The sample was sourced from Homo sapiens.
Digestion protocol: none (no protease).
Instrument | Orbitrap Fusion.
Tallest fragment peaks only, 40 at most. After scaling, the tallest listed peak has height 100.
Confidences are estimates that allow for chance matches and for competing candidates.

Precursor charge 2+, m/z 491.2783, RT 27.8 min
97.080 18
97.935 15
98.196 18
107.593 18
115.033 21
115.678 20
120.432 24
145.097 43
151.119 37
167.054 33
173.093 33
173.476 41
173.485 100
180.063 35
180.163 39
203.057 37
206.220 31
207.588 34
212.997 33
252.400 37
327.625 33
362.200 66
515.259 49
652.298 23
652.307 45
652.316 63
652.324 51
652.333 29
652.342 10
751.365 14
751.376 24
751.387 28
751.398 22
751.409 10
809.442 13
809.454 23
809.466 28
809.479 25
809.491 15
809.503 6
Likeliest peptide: ATADRHVVL, fairly high, 90%
Chemical formula: C42H72N14O13 | Calculated mass: 980.5403 Da | Mass error: +1.7 ppm | Cleavages seen: 4 of 8 | Observed mass: 980.542 Da | Residues whose order the peaks leave open: A1-T2, A3-R5, V8-L9
Peaks accounted for:
652.32  b6
515.26  b5
145.10  a2
173.09  b2
809.47  y7
751.39  b7